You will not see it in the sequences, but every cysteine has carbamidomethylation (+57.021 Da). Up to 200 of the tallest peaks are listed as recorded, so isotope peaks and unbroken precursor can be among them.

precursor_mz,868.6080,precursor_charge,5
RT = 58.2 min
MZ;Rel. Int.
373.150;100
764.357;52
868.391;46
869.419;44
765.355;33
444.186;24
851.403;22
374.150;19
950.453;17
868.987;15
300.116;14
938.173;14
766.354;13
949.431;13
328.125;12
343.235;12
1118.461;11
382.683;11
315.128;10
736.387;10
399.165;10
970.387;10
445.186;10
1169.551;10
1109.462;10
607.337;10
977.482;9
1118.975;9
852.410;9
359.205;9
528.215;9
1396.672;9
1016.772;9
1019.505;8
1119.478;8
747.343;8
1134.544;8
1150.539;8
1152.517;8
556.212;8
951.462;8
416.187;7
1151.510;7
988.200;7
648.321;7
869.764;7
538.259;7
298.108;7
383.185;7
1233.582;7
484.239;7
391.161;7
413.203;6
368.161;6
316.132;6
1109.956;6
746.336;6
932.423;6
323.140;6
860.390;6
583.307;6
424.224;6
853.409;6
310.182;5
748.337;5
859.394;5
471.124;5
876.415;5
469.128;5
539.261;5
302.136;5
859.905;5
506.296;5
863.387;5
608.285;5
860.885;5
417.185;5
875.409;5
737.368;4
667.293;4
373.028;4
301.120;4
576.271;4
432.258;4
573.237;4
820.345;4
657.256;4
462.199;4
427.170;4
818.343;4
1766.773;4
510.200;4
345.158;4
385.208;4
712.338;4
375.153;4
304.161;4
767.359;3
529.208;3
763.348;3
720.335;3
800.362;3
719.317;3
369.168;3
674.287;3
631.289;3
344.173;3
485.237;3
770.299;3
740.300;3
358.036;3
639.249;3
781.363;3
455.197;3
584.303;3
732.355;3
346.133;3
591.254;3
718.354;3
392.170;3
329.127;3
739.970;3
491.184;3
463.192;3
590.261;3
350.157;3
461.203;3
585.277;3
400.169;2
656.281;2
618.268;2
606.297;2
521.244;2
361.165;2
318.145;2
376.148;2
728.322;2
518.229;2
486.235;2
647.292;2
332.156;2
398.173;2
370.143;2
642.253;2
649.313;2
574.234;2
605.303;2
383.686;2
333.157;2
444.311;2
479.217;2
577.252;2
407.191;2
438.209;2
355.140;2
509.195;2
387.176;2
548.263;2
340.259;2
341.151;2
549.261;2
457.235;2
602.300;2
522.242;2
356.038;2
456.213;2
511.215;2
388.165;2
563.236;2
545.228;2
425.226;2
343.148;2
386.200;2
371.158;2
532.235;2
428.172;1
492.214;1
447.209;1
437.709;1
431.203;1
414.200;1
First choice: EEM(ox)TKNQVSLTCLVKGFYPSDISVEWESN(deam)GQPENNYK via the M+1 peak
Certainty: 35%
Other candidates: EEM(ox)TKNQVSLTCLVKGFYPSDISVEWESNGQPENNYK via the M+2 peak, 20%
Explained peaks (top candidate): 310.182 -> y2+; 382.683 -> y6++; 383.185 -> y6++ iso1; 383.686 -> y6++ iso2; 407.191 -> y3-NH3+; 424.224 -> y3+; 425.226 -> y3+ iso1; 437.709 -> y7-H2O++; 438.209 -> y7-H2O++ iso1; 521.244 -> y4-NH3+; 532.235 -> b9++; 538.259 -> y4+; 539.261 -> y4+ iso1; 667.293 -> y5+; 719.317 -> b12++; 746.336 -> y6-H2O+; 747.343 -> y6-NH3+; 764.357 -> y6+; 765.355 -> y6+ iso1; 766.354 -> y6+ iso2; 767.359 -> y6+ iso3; 932.423 -> y8-NH3+; 949.431 -> y8+; 1151.510 -> y10+; 1152.517 -> y10+ iso1

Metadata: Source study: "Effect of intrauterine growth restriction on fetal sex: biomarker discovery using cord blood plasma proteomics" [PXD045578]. Species sampled: Homo sapiens. Experimental condition: material: cord blood plasma. Proteins were digested with trypsin. Instrument: Orbitrap Fusion Lumos (fragmentation by HCD).